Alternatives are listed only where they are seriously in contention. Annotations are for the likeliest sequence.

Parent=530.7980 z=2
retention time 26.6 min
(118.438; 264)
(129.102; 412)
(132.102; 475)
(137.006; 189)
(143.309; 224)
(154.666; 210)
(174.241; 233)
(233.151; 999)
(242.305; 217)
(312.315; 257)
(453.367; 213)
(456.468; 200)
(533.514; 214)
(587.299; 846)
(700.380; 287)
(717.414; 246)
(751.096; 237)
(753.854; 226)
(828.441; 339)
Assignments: y1 = 132.102 | y2 = 233.151 | b5 = 587.299 | b6 = 700.380 | b7 = 828.441
Candidate sequences:
#1 KLESELQTL (99%)
Mods: none | Elemental formula: C46H81N11O17 | Calculated monoisotopic mass: 1059.5812 Da | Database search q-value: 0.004 | Source protein: Myosin heavy chain, muscle (ANN_16030, A0ABQ8SHU0) | Protein positions: 2413-2421 | Neutral mass: 1059.581 Da | Order not shown by the fragments: K1-E5

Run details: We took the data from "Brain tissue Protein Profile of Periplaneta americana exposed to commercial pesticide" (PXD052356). Origin (species): Periplaneta americana. Sample conditions: material: brain tissue; treatment: commercial pesticide (Laxman Rekha). Proteins were subjected to digestion with trypsin. Setup: Q Exactive, HCD.